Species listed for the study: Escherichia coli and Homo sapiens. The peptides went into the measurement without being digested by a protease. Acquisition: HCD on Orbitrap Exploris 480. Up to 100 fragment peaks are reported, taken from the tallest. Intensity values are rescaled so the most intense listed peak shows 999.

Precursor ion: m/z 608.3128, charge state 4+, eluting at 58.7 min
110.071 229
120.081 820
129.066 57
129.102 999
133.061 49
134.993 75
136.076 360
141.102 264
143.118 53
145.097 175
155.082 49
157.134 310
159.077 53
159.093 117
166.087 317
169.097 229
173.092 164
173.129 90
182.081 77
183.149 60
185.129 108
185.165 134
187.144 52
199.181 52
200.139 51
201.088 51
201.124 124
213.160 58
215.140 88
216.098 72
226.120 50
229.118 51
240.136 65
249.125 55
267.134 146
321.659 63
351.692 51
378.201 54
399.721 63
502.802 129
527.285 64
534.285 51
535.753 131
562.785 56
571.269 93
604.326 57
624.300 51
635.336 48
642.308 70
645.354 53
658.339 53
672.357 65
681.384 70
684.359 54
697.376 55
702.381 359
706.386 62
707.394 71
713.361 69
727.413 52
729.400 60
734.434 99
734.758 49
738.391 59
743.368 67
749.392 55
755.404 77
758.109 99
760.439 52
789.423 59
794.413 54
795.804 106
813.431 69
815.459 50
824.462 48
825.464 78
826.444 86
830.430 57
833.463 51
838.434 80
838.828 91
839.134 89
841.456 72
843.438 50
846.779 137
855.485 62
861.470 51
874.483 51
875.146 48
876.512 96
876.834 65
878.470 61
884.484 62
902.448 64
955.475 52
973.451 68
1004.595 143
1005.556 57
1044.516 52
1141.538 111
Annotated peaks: y1 at 166.087, y2 at 267.134, y7 at 878.470, y10++ at 645.354, y12++ at 738.391, y14++ at 838.434, y16+++ at 635.336, b2 at 169.097, b5 at 527.285, b6 at 642.308, b6++ at 321.659, b7 at 755.404, b7++ at 378.201, b8 at 826.444, b9 at 955.475, b10++ at 535.753, b11 at 1141.538, b11++ at 571.269, y2-H2O at 249.125, y11-NH3++ at 672.357, b6-H2O at 624.300, a2 at 141.102, immonium F at 120.081, immonium W at 159.093
Leading candidate: PATEKDLAEDAPWKKIQQNTF
Assignment confidence: confident
Mods: none
Share of listed intensity explained: 30%
From protein: Filamin-A (FLNA, P21333)
Measured neutral mass: 2429.222 Da
Order not fixed by the main ion series: P1-A2, T3-K5, P12-K14, K15-N19